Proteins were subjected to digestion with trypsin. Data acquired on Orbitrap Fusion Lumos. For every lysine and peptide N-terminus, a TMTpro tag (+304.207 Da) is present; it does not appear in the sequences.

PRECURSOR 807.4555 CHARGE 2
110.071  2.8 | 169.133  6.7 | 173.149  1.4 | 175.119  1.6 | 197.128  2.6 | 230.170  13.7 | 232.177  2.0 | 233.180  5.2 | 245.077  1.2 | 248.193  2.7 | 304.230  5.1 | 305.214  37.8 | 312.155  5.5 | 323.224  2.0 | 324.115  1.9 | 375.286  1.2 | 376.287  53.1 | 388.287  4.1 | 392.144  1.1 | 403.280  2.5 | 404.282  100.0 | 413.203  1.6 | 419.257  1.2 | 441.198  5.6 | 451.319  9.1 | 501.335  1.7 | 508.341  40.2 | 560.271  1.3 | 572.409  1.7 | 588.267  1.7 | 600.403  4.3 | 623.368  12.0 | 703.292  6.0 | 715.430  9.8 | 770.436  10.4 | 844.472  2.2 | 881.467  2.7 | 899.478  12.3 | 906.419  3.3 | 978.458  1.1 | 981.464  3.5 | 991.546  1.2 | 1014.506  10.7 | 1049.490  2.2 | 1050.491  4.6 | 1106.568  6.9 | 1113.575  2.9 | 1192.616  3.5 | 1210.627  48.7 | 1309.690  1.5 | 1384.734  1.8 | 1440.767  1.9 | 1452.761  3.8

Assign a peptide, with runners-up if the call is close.
VPVDEFDGK
Confidence: 99%

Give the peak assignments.
y1 at 451.319, y2 at 508.341, y3 at 623.368, y4 at 770.436, y5 at 899.478, y6 at 1014.506, y7 at 1113.575, y8 at 1210.627, b1 at 404.282, b2 at 501.335, b3 at 600.403, b4 at 715.430, b5 at 844.472, b6 at 991.546, b7 at 1106.568, y5-H2O at 881.467, y8-H2O at 1192.616, a1 at 376.287, a3 at 572.409, internal-PV-CO at 169.133, internal-PV at 197.128, internal-DE at 245.077, internal-PVD at 312.155, internal-DEF at 392.144, internal-PVDE at 441.198, internal-PVDEF at 588.267, internal-PVDEFD at 703.292, whole tag at 305.214

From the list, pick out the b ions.
b1, b2, b3, b4, b5, b6 and b7.